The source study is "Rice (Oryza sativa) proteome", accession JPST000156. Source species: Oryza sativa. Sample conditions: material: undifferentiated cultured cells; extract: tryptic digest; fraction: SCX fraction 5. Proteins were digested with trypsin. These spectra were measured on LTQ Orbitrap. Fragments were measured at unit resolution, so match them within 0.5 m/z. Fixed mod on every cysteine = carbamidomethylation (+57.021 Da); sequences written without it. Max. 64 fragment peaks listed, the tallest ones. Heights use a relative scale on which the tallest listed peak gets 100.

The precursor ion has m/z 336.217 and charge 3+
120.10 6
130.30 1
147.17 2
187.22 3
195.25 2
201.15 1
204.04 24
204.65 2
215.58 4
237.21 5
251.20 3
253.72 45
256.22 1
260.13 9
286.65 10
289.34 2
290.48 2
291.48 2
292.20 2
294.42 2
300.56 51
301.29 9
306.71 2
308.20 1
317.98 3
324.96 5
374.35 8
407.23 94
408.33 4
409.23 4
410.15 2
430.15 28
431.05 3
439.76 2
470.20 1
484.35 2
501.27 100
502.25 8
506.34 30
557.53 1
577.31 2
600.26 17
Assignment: KFPGAVFLK
Estimated confidence: 0.99
Formula: C51H79N11O10; Calculated mass: 1005.6011 Da; Protein: Thioredoxin H1 (TRXH, Q0D840); Taxon: Oryza sativa; Residues the ladder does not order: K1-P3, L8-K9
Fragment ions: 120.10 = imm F, 187.22 = b3^2+, 204.04 = y3^2+, 215.58 = b4^2+, 251.20 = b5^2+, 253.72 = y4^2+, 260.13 = y2, 289.34 = y5^2+, 300.56 = b6^2+, 374.35 = b7^2+, 407.23 = y3, 408.33 = y3 13C, 430.15 = b4, 431.05 = b4 13C, 501.27 = b5, 502.25 = b5 13C, 506.34 = y4, 577.31 = y5, 600.26 = b6